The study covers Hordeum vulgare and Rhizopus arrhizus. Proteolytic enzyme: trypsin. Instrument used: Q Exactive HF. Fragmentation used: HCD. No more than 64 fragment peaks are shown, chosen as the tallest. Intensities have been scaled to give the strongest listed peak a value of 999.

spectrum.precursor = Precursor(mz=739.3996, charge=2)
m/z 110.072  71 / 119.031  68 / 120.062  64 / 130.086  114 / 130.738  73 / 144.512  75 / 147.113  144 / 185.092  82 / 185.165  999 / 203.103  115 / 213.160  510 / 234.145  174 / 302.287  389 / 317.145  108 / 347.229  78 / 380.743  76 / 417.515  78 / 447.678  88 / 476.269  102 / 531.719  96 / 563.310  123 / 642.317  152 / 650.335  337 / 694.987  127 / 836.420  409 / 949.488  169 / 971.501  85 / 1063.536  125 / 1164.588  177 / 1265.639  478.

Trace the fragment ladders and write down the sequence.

Charge 2+ and m/z 739.3996 put the neutral mass of the precursor at 1476.785 Da.

y-ion series, C-terminus onward, starting at 19.018 (water plus a proton):
y1 147.113: +128.095 = K
y2 234.145: +87.032 = S
y3 347.229: +113.084 = L/I
y4 476.269: +129.040 = E
y5 563.310: +87.041 = S
y6 650.335: +87.025 = S
y7 836.420: +186.085 = W
y9 1063.536: +227.116 = tentatively L/I + N, or Q + V, order unknown
y10 1164.588: +101.052 = T
y11 1265.639: +101.051 = T
The gap from the last y ion to the whole peptide (MH+) is 212.15, which corresponds to tentatively L/I + V, order unknown

That gives [gap 212.15]TT[gap 227.116]WSSELSK; these steps do not settle the rest. Any L could be I.

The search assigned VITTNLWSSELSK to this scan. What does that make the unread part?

212.15 = VI (calculated 212.152)
227.116 = NL (calculated 227.127)
Calculated mass 1476.782 Da; observed 1476.785 Da.

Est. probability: 99%
Peak identities:
y1 147.113
y2 234.145
y3 347.229
y4 476.269
y5 563.310
y6 650.335
y7 836.420
y9 1063.536
y10 1164.588
y11 1265.639
b2 213.160
y1-NH3 130.086
a2 185.165
int(TT-H2O) 185.092
int(TT) 203.103
int(TTN) 317.145